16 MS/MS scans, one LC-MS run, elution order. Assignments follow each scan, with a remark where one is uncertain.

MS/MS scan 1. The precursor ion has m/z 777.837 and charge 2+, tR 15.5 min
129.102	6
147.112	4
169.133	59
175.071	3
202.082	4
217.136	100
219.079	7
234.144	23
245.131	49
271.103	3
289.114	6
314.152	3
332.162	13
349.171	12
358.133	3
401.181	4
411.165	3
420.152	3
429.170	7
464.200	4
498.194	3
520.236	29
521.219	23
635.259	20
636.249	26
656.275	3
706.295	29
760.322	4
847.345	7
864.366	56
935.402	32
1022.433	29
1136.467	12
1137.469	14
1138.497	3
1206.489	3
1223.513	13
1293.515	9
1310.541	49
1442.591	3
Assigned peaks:
129.102: y1-H2O
147.112: y1
175.071: int SS
202.082: int SN
217.136: a2
219.079: int MS
234.144: y2
245.131: b2
271.103: int SSN-H2O
289.114: int SSN
314.152: b3-H2O
332.162: b3
349.171: y3
358.133: int ANGN[Deamidated]
401.181: b4-H2O
420.152: int MSSN
464.200: y4
521.219: y5
635.259: y6
706.295: y7
760.322: b8-H2O
847.345: y9-NH3
864.366: y9
935.402: y10
1022.433: y11
1136.467: y12
1137.469: y12 M+1
1206.489: b13
1223.513: y13
1293.515: y14-NH3
1310.541: y14
First choice: IMSSNSASAANGN[Deamidated]DSK
P(correct): 65%
Close rivals: IMSSNSASAAN[Deamidated]GNDSK (35%)

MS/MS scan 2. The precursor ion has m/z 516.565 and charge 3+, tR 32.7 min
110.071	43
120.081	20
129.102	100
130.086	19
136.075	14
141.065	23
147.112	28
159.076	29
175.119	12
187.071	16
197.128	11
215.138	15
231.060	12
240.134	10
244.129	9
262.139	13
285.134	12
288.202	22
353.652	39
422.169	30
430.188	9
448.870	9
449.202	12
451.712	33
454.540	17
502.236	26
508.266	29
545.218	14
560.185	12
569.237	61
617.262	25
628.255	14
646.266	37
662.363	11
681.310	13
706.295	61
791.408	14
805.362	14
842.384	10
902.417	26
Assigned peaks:
110.071: immonium H
120.081: immonium F
129.102: y1-H2O
130.086: y1-NH3
147.112: y1
159.076: a2
187.071: b2
197.128: int PV
231.060: int DD
244.129: y2-H2O
262.139: y2
285.134: int HF
353.652: y5^2
422.169: y3
430.188: b4
451.712: y7^2
454.540: y11^3
502.236: y8^2
545.218: b5
569.237: y4
617.262: y10^2
628.255: b6-H2O
646.266: b6
681.310: y11^2
706.295: y5
805.362: y6
842.384: b8
902.417: y7
First choice: GEKDDTPVHFC[Carbamidomethyl]DK
P(correct): 99%
Residues the ladder does not order: G1-E2

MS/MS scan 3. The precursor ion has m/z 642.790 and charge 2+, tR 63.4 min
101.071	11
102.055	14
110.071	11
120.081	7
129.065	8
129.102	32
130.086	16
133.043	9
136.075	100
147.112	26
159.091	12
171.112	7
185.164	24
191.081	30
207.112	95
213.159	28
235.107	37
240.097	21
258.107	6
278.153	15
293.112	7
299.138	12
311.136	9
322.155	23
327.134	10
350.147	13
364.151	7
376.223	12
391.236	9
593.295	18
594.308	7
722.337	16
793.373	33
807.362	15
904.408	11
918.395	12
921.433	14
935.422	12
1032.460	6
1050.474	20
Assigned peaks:
101.071: immonium Q
102.055: immonium E
129.102: y1-H2O
130.086: y1-NH3
136.075: immonium Y
147.112: y1
207.112: a2
235.107: b2
240.097: int EQ-H2O
258.107: int EQ
278.153: y2
293.112: int YE
364.151: b3
391.236: y3
593.295: y5
722.337: y6
793.373: y7
904.408: y8-NH3
921.433: y8
1032.460: y9-H2O
1050.474: y9
First choice: AYEQAESDIMK
P(correct): 99%
Residues the ladder does not order: A1-Y2, S7-D8

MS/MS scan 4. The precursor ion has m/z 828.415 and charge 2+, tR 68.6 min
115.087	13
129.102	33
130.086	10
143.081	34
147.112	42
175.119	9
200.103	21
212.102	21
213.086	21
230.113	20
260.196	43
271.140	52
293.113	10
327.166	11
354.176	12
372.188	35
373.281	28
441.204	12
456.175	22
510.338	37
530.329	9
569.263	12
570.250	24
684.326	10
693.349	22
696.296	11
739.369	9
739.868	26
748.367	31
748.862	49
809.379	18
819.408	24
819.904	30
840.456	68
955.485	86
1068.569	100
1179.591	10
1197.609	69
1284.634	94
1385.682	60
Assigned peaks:
115.087: a2
129.102: y1-H2O
130.086: y1-NH3
143.081: b2
147.112: y1
200.103: int AQ
212.102: int QT-H2O
230.113: int QT
260.196: y2
271.140: b3
354.176: b4-H2O
372.188: b4
373.281: y3
441.204: b5-H2O
510.338: y4
570.250: b6-H2O
693.349: y12^2
748.367: y13-H2O^2
748.862: y13-NH3^2
819.408: p-H2O^2
819.904: p-NH3^2
840.456: y7
955.485: y8
1068.569: y9
1179.591: y10-H2O
1197.609: y10
1284.634: y11
1385.682: y12
First choice: AAQTSELDSNEHLLK
P(correct): 99%
Residues the ladder does not order: S9-E11

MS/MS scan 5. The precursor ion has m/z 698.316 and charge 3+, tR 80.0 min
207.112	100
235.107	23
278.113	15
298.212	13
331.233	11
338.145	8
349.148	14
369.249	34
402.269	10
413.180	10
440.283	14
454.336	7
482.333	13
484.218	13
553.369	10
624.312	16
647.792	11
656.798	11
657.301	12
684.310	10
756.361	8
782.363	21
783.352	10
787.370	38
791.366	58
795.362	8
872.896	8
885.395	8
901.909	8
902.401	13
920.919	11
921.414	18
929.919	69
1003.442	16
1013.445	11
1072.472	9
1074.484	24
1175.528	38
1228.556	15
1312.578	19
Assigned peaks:
207.112: a2
235.107: b2
278.113: int YGG
349.148: b4
624.312: y5
647.792: y11-H2O^2
656.798: y11^2
657.301: y11^2 M+1
782.363: y14-H2O^2
787.370: y6
791.366: y14^2
872.896: y15^2
902.401: y7
920.919: y17-H2O^2
921.414: y17-NH3^2
929.919: y17^2
1003.442: y8
1072.472: b11-H2O
1074.484: y9
1175.528: y10
1312.578: y11
First choice: AYGGYPTAHTATDYGYTQR
P(correct): 99%
Residues the ladder does not order: A1-Y2, P6-A8, G15-R19

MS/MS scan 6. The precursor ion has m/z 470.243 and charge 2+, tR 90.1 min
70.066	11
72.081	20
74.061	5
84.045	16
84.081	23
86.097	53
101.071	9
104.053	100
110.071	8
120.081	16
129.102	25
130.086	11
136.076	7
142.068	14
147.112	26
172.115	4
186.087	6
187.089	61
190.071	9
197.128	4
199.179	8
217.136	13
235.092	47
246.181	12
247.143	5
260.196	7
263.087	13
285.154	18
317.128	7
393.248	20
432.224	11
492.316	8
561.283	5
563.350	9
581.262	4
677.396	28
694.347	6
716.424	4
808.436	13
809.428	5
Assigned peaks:
72.081: immonium V
84.081: immonium K-NH3
104.053: immonium M
120.081: immonium F
129.102: y1-H2O
130.086: y1-NH3
147.112: y1
186.087: int NA
235.092: a2
246.181: y2
247.143: int VF
263.087: b2
285.154: int NAV
317.128: int MNA
393.248: y3
432.224: int NAVF
492.316: y4
563.350: y5
677.396: y6
808.436: y7
First choice: MMNAVFVK
P(correct): 99%
Residues the ladder does not order: none

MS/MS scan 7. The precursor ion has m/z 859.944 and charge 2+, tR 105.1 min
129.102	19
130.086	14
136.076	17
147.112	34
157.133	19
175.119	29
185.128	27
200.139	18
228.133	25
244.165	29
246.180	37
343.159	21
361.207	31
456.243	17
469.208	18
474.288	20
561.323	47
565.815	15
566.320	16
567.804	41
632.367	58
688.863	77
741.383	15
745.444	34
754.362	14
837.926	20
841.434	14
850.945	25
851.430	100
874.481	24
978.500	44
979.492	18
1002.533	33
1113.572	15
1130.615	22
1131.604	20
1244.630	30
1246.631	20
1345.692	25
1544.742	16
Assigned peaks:
129.102: y1-H2O
130.086: y1-NH3
147.112: y1
157.133: a2
185.128: b2
244.165: a3
246.180: y2
361.207: y3
456.243: b5-H2O
474.288: y4
561.323: y5
565.815: y10^2
566.320: y10^2 M+1
632.367: y6
745.444: y7
850.945: p-NH3^2
874.481: y8
1002.533: y9
1113.572: y10-NH3
1130.615: y10
1244.630: b12
1345.692: y12
First choice: LASTTNQQEIASLDVK at M+1
P(correct): 65%
Close rivals: LASTTN[Deamidated]QQEIASLDVK (15%); LASTTNQ[Deamidated]QEIASLDVK (5%)

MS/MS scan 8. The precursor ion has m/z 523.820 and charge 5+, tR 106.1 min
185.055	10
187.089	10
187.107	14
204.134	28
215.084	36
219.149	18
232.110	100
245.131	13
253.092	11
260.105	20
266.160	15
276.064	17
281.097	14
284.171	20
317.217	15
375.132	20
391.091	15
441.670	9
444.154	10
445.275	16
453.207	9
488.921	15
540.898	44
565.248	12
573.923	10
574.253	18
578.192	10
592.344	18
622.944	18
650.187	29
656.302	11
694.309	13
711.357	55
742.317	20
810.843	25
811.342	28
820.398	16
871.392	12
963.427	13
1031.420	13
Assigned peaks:
232.110: a2
253.092: int HD
260.105: b2
266.160: y2-H2O
276.064: int DC[Carbamidomethyl]
284.171: y2
375.132: b3
391.091: int DC[Carbamidomethyl]D
453.207: int HDSL
540.898: y13^3
573.923: y14^3
574.253: y14^3 M+1
622.944: y15^3
650.187: b5
694.309: y17^3
711.357: y6
742.317: y12^2
810.843: y13^2
811.342: y13^2 M+1
871.392: y7
1031.420: y8
First choice: C[Carbamidomethyl]VDC[Carbamidomethyl]DVFVHDSLHC[Carbamidomethyl]C[Carbamidomethyl]PGC[Carbamidomethyl]IHK
P(correct): 99%
Residues the ladder does not order: C1-V2, D10-H13, P16-I19, H20-K21

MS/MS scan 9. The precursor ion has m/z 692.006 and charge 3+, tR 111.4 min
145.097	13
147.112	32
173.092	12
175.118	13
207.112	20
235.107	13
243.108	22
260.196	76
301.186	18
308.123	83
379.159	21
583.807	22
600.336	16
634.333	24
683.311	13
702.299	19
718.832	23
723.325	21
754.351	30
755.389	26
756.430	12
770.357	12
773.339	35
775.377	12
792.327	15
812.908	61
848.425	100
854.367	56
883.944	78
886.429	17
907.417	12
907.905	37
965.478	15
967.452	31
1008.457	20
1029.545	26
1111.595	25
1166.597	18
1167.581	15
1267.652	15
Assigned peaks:
147.112: y1
207.112: int YA-CO
235.107: int YA
260.196: y2
308.123: b3
379.159: b4
583.807: y9^2
600.336: y5
634.333: y10^2
755.389: y12^2
756.430: y6
812.908: y13^2
848.425: y14^2
883.944: y15^2
907.905: b16^2
965.478: y16^2
1029.545: y8
1166.597: y9
1267.652: y10
First choice: SGYAADEITHC[Carbamidomethyl]IRPQDIK
P(correct): 99%
Residues the ladder does not order: S1-G2, E7-I8, C11-I12, P14-D16

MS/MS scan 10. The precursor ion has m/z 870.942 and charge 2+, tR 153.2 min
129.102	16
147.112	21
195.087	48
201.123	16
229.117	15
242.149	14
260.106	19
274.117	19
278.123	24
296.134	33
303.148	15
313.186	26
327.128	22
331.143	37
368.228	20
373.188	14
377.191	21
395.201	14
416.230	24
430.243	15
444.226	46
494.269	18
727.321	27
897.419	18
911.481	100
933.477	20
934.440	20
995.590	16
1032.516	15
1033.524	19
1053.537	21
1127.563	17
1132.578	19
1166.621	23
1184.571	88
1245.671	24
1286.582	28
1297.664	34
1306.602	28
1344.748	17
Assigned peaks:
129.102: y1-H2O
147.112: y1
201.123: y2-NH3
242.149: int GAL
260.106: b3
303.148: a4
313.186: int AGAL
331.143: b4
416.230: a5
444.226: b5
911.481: y9
1127.563: y11
1184.571: y12
1297.664: y13
First choice: MAGALIGSEPGPAEELAK
P(correct): 90%
Residues the ladder does not order: M1-G3, S8-E9, P10-A17

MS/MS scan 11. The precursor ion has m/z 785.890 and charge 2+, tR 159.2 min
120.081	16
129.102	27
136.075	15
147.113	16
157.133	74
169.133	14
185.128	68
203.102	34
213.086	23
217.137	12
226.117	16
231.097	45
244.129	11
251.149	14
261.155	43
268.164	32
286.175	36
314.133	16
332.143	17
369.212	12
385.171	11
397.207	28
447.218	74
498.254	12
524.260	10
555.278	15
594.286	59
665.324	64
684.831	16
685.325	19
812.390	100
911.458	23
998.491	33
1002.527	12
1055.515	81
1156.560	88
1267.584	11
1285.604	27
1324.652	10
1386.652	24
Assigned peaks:
120.081: immonium F
129.102: y1-H2O
147.113: y1
157.133: a2
185.128: b2
203.102: int TE-CO
213.086: int TE-H2O
231.097: int TE
244.129: y2-NH3
261.155: y2
268.164: b3-H2O
286.175: b3
314.133: int TET-H2O
332.143: int TET
397.207: b4-H2O
447.218: y4
498.254: b5-H2O
555.278: b6-H2O
594.286: y5
665.324: y6
812.390: y7
911.458: y8
998.491: y9
1055.515: y10
1156.560: y11
1267.584: y12-H2O
1285.604: y12
1386.652: y13
First choice: ALTETGSVFAFGENK
P(correct): 99%
Residues the ladder does not order: A1-L2, G12-E13

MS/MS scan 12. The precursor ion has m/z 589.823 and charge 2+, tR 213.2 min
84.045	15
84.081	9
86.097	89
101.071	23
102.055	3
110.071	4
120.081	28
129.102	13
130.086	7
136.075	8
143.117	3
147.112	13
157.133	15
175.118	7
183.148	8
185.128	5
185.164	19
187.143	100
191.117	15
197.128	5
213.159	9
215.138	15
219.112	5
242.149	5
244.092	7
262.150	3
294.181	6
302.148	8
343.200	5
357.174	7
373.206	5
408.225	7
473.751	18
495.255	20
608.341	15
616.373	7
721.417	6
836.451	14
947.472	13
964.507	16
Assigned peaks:
84.045: immonium Q-NH3
84.081: immonium K-NH3
86.097: immonium L/I
101.071: immonium Q
120.081: immonium F
129.102: y1-H2O
130.086: y1-NH3
147.112: y1
187.143: a2
197.128: b2-H2O
215.138: b2
242.149: int IQ
244.092: int QD
294.181: y2
343.200: b3
357.174: int IQD
408.225: y3
473.751: y8-H2O^2
495.255: y4
608.341: y5
721.417: y6
836.451: y7
947.472: y8-NH3
964.507: y8
First choice: TIQDILSNFK
P(correct): 99%
Residues the ladder does not order: T1-I2

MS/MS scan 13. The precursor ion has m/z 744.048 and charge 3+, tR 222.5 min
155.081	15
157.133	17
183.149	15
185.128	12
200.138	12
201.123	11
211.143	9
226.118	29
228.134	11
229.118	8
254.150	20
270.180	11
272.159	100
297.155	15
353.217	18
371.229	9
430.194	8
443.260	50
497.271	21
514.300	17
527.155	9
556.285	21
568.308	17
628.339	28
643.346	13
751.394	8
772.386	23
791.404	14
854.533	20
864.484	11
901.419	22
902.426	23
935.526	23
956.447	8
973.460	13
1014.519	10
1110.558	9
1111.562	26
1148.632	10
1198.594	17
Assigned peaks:
157.133: a2
183.149: int PL-CO
185.128: b2
200.138: y2-H2O
201.123: y2-NH3
211.143: int PL
226.118: int PQ
254.150: b3-H2O
272.159: b3
297.155: int APQ
353.217: b4-H2O
371.229: b4
443.260: y4
497.271: y5-NH3
514.300: y5
556.285: y10^2
643.346: y6
772.386: y7
901.419: y8
902.426: y8 M+1
1014.519: y9
1111.562: y10
1198.594: y11
First choice: AISVVGSLSSMSPLEEEAPQAK
P(correct): 99%
Residues the ladder does not order: A1-I2, V5-M11, P19-K22

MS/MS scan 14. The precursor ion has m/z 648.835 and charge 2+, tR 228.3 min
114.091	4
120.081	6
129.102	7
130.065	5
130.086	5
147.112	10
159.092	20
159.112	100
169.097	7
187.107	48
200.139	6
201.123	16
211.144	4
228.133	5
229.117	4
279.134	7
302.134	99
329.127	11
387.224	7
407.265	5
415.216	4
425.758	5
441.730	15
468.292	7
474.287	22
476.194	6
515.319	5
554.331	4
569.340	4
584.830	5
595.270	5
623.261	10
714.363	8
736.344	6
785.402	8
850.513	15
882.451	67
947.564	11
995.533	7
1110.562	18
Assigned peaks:
120.081: immonium F
129.102: y1-H2O
130.086: y1-NH3
147.112: y1
159.112: a2
169.097: b2-H2O
187.107: b2
201.123: int DL-CO
211.144: int LP
229.117: int DL
302.134: b3
329.127: int PAC[Carbamidomethyl]
387.224: a4
407.265: y3
415.216: b4
441.730: y7^2
476.194: int PAC[Carbamidomethyl]F
554.331: y4
623.261: int PAC[Carbamidomethyl]FF
714.363: y5
736.344: int PAC[Carbamidomethyl]FFL
785.402: y6
882.451: y7
995.533: y8
1110.562: y9
First choice: SVDLPAC[Carbamidomethyl]FFLK
P(correct): 99%
Residues the ladder does not order: S1-V2, F9-L10

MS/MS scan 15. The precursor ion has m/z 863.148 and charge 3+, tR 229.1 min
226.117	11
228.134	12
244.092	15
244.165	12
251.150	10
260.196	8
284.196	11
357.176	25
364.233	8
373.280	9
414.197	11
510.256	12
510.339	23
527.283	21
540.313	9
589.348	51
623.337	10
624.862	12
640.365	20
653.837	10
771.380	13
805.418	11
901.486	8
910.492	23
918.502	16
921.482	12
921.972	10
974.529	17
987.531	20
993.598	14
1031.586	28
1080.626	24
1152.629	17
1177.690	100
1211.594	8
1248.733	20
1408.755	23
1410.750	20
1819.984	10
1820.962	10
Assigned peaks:
226.117: int PQ
228.134: int IN
244.092: int NE
251.150: int LH
260.196: y2
284.196: b3
357.176: int INE
364.233: int LLH
373.280: y3
510.256: b5-NH3
510.339: y4
527.283: b5
589.348: y10^2
623.337: b6-NH3
624.862: y11^2
640.365: b6
901.486: y16-H2O^2
910.492: y16^2
974.529: y17^2
993.598: y8
1080.626: b10
1152.629: y20^2
1177.690: y10
1248.733: y11
1408.755: y12
1410.750: b13
1819.984: y16
First choice: GLINEIKPQSVC[Carbamidomethyl]APSEQLLHLIK
P(correct): 99%
Residues the ladder does not order: G1-I3, N4-E5, P8-S10, P14-S15, E16-L19, I22-K23

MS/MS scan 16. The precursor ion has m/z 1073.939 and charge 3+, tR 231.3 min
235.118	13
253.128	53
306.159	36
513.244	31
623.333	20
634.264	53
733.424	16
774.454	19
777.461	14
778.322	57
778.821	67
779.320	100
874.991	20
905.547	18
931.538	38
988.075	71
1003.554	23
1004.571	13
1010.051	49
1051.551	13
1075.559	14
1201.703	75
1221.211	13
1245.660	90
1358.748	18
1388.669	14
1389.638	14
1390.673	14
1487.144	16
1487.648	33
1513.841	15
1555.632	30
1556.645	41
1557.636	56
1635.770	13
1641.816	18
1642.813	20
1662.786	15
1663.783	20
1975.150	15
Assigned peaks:
235.118: y2-H2O
253.128: y2
513.244: y4
623.333: y12^2
777.461: b7
874.991: b17^2
905.547: b8
931.538: b18^2
988.075: b19^2
1010.051: y20^2
1051.551: y10
1201.703: b11
1245.660: y12
1358.748: y13
1975.150: b19
First choice: RPALPEIKPAQPPGPAQILPPGLTPGLPYPH
P(correct): 90%
Residues the ladder does not order: R1-I7, P9-Q11, P12-Q17, G22-L27, P28-Y29, P30-H31

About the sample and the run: Species sampled: Homo sapiens. Sample conditions: strain: K562; treatment: none (nuclear proteome); extract: nuclear extract, FASP digest; method: label-free, SAX fractionation; fraction: SAX pH 8. MS2 fragmentation method: HCD.